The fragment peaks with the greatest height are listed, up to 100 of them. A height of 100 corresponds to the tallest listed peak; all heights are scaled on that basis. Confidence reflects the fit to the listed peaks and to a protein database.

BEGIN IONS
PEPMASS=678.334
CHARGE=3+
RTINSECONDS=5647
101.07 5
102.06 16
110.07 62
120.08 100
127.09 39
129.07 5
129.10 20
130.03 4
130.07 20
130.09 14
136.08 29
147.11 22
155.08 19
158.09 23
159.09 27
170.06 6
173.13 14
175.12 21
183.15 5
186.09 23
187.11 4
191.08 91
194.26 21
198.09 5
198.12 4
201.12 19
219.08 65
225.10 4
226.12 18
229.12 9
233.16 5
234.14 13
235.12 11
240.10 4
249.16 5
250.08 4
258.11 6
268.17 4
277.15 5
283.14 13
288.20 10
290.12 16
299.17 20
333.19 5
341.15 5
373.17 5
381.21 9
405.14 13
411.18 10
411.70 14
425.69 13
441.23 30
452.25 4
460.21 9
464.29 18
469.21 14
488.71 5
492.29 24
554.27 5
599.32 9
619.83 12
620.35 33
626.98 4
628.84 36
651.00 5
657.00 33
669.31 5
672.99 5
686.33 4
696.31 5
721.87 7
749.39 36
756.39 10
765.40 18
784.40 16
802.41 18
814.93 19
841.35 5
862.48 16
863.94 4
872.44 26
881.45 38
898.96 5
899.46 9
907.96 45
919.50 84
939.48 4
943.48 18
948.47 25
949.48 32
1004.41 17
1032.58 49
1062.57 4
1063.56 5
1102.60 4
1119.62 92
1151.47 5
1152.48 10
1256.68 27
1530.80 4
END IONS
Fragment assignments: 175.12 y(1) | 288.20 y(2) | 492.29 y(4) | 620.35 y(5) | 749.39 y(6) | 862.48 y(7) | 919.50 y(8) | 1032.58 y(9) | 1119.62 y(10) | 1256.68 y(11) | 628.84 y(11)++ | 721.87 y(12)++ | 765.40 y(13)++ | 814.93 y(14)++ | 872.44 y(15)++ | 907.96 y(16)++ | 943.48 y(17)++ | 219.08 b(2) | 290.12 b(3) | 405.14 b(4) | 158.09 y(1)-NH3 | 1102.60 y(10)-NH3 | 619.83 y(11)-H2O++ | 756.39 y(13)-H2O++ | 863.94 y(15)-NH3++ | 898.96 y(16)-H2O++ | 155.08 b(2)-CH4SO | 226.12 b(3)-CH4SO | 341.15 b(4)-CH4SO | 191.08 a(2) | 657.00 parent-CH4SO+++ | 173.13 internal SL-CO | 186.09 internal QG | 187.11 internal VS | 201.12 internal SL | 225.10 internal HS | 373.17 internal ADVS | 411.18 internal SWH | 101.07 imm Q | 102.06 imm E | 110.07 imm H | 120.08 imm F | 159.09 imm W | 899.46 y(16)-H2O++ isotope
Top hit: M(ox)AADVSWHSLGLEQGFLR
Estimated confidence: near certain
Other contenders: n/a
PTMs: oxidation on M1
Molecular formula: C90H137N25O27S
From protein: Phosphatidylinositol-glycan-specific phospholipase D (GPLD1, P80108)
Protein positions: 126-143
Protein's organism: Homo sapiens
Probable second peptide in the scan: AGEDPHSFYFPGQFAFSK (3+, m/z 677.98): 129.07 b(2) | 147.11 y(1) | 234.14 y(2) | 258.11 b(3) | 381.21 y(3) | 452.25 y(4) | 599.32 y(5) | 784.40 y(7) | 841.35 b(8) | 881.45 y(8) | 1004.41 b(9) | 1151.47 b(10)

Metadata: The material is from Homo sapiens. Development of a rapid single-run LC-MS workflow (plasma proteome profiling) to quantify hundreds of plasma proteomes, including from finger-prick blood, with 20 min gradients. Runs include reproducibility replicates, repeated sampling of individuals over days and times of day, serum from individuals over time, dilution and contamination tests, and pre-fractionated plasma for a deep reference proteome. Conditions of this sample: extract: depleted plasma, basic reversed-phase peptide fraction; fraction: 5. Fragmented using HCD.